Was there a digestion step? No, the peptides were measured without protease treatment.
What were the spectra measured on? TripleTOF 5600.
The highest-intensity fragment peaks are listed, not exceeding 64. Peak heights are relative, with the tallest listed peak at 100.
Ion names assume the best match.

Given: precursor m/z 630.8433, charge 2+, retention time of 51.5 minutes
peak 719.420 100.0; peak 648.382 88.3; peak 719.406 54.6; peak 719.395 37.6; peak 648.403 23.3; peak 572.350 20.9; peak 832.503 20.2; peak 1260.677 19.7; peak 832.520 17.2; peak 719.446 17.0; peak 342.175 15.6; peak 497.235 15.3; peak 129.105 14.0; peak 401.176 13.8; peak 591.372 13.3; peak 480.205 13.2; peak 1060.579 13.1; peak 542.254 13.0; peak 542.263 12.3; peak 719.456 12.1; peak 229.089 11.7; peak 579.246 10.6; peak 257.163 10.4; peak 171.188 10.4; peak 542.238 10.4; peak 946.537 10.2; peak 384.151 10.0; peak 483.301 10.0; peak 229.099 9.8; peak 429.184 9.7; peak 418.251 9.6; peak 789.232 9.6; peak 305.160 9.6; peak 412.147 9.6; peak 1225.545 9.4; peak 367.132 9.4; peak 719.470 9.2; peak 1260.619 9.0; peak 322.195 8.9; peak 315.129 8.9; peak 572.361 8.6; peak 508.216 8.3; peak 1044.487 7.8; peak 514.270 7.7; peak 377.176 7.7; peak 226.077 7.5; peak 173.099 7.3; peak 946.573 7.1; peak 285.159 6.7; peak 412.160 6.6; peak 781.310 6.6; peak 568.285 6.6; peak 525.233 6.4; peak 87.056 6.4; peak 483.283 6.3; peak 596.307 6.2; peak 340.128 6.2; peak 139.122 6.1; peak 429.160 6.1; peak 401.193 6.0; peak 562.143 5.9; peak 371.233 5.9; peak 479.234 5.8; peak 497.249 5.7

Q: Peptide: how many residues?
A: Residue count: 12.

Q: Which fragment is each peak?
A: 648.382 -> y6; 719.420 -> y7; 832.503 -> y8; 946.537 -> y9; 1060.579 -> y10; 315.129 -> b3; 542.254 -> b5; 305.160 -> y2-NH3; 418.251 -> y3-NH3; 412.147 -> b4-NH3; 525.233 -> b5-NH3; 342.175 -> int NNL; 87.056 -> Imm-N

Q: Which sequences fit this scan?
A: AENNLAGGVLRF
ID confidence: confident, 99%

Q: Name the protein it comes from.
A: Protein NLRC5 (NLRC5, Q86WI3), residues 1724 to 1735.

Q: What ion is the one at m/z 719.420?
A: The ion y7 gives the peak at m/z 719.420; it corresponds to the last 7 residues (AGGVLRF), charge 1+.

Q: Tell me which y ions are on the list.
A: y6, y7, y8, y9 and y10.

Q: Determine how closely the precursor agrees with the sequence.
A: Compared with the calculated m/z (630.8384), the error amounts to +7.8 ppm.